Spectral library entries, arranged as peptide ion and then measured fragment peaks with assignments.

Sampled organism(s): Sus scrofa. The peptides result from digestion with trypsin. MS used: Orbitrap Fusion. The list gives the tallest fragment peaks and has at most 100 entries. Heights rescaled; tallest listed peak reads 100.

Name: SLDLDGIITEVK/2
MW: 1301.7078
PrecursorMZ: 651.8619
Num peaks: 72
120.081 2
129.102 3 y1-H2O
130.086 2 y1-NH3
136.075 2
147.112 5 y1
173.128 100 a2
173.498 3
187.144 3 internal IT-CO
199.180 1
201.123 39 b2
215.139 2 internal IT
229.118 6 internal LD
231.098 1 internal TE
244.165 2
246.181 8 y2
286.140 3 internal LDG
298.139 2 b3-H2O
316.150 56 b3
330.169 1
335.596 1
344.145 4 internal DLD
353.218 1
357.214 4 y3-H2O
375.223 3 y3
384.214 2
399.225 2 internal LDGI
401.168 2 internal DLDG
401.239 3 a4
429.232 3 b4
431.179 2
468.247 1
470.187 1
476.272 19 y4
482.264 1
486.255 2
496.271 1
500.273 1
500.756 1
514.253 4
526.254 2 b5-H2O
544.264 3 b5
557.297 1
583.275 2 b6-H2O
589.356 22 y5
595.347 1
601.283 1 b6
611.304 3
613.350 2
615.297 2
627.334 3
629.314 3
642.857 1 parent-H2O²⁺
686.365 1
696.360 2 b7-H2O
702.440 5 y6
710.372 1
713.795 1
714.376 1
728.379 4
742.405 1
759.461 38 y7
839.419 2
856.481 2 y8-H2O
857.438 2
874.488 59 y8
956.493 2
960.472 1
969.551 1
987.570 26 y9
1084.585 4 y10-H2O
1102.596 63 y10
1194.586 1
Confidence in the match: 99%

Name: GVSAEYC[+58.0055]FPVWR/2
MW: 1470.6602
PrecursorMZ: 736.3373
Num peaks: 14
129.103 4 a2
136.076 2 imm. Y
173.482 100
175.120 1 y1
288.121 1 internal SAE
297.158 1 b4-H2O
481.178 1
531.330 1
557.324 3 y4
704.391 2 y5
865.410 6 y6
1028.473 8 y7
1157.516 3 y8
1315.577 1 y10
Confidence in the match: 99%

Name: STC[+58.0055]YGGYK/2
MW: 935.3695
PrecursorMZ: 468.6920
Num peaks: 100
98.060 11
102.055 2
110.071 4
115.087 2
116.070 40
120.081 2
129.102 22 y1-H2O
130.086 11 y1-NH3
134.027 22
136.076 15 imm. Y
138.055 8
143.081 59
143.117 1
147.113 14 y1
155.082 2
157.133 3
161.092 47 a2
171.076 11 b2-H2O
173.459 4
173.472 36
173.507 4
175.119 9
189.068 2
189.087 33 b2
197.128 8
201.122 1
219.079 2
226.119 1
227.101 2
235.074 11 internal TC[+58.0055]-CO
240.098 2
245.058 4 internal TC[+58.0055]-H2O
263.069 5 internal TC[+58.0055]
268.165 2
273.054 2
278.113 4 internal YGG
279.080 4
280.064 2
288.065 2
292.165 3 y2-H2O
297.090 11 internal C[+58.0055]Y-CO
304.096 4
310.176 12 y2
322.187 6
325.086 4 internal C[+58.0055]Y
332.091 10 b3-H2O
358.665 5
363.187 2
364.098 2
367.197 12 y3
372.661 3
374.654 2 y6²⁺
382.106 2 internal C[+58.0055]YG
383.184 2
392.156 2
394.650 2
401.223 1
403.230 4
406.204 2
413.183 6
414.204 2
415.206 27
420.153 2
424.219 47 y4
425.173 3 y7²⁺
427.183 2
433.211 3
436.166 2
436.495 2
436.738 3
439.127 8 internal C[+58.0055]YGG
440.307 2
443.128 2
444.680 3
450.681 3
451.275 2
459.687 13 parent-H2O²⁺
476.271 2
518.256 3
543.289 1
544.286 2
557.168 1
574.196 8
587.282 53 y5
589.349 1
591.185 2
591.779 1
602.188 3
633.284 4
647.301 2
655.299 2
656.303 3
718.395 4
730.285 4
744.312 3
748.295 100 y6
776.346 1
831.331 1 y7-H2O
849.340 7 y7
859.324 4
Confidence in the match: 99%